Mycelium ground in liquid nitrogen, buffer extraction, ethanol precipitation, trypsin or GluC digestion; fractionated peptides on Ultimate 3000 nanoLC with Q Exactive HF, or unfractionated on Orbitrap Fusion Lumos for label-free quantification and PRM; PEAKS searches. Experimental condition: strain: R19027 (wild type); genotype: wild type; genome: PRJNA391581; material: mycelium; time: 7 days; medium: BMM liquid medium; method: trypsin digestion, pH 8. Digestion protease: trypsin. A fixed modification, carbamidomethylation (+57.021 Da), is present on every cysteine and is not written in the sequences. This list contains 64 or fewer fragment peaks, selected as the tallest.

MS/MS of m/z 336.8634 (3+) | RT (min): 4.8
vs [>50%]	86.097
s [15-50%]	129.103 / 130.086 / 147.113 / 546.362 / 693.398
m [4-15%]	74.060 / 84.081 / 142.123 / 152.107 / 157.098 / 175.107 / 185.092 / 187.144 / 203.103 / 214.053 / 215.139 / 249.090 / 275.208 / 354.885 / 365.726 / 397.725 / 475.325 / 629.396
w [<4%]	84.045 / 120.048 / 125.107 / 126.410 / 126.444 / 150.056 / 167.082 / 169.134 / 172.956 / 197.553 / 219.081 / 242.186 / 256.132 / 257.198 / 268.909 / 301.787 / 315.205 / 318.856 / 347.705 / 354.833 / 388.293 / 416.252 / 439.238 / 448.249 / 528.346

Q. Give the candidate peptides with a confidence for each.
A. LTTM(ox)ASLKK [0.99]

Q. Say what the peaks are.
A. 147.113 y1; 74.060 y1^2; 275.208 y2; 388.293 y3; 475.325 y4; 546.362 y5; 693.398 y6; 397.725 y7^2; 448.249 y8^2; 215.139 b2; 129.103 y1-18; 130.086 y1-17; 257.198 y2-18; 528.346 y5-18; 629.396 y6-64; 365.726 y7-64^2; 416.252 y8-64^2; 187.144 a2; 175.107 int TT-28; 185.092 int TT-18; 203.103 int TT; 219.081 int M(ox)A; 242.186 int LK; 249.090 int TM(ox); 84.081 immonium K-17; 86.097 immonium L/I

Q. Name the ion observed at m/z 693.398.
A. mz=693.398; ion=y6; description=the last 6 residues (MASLKK), charge 1+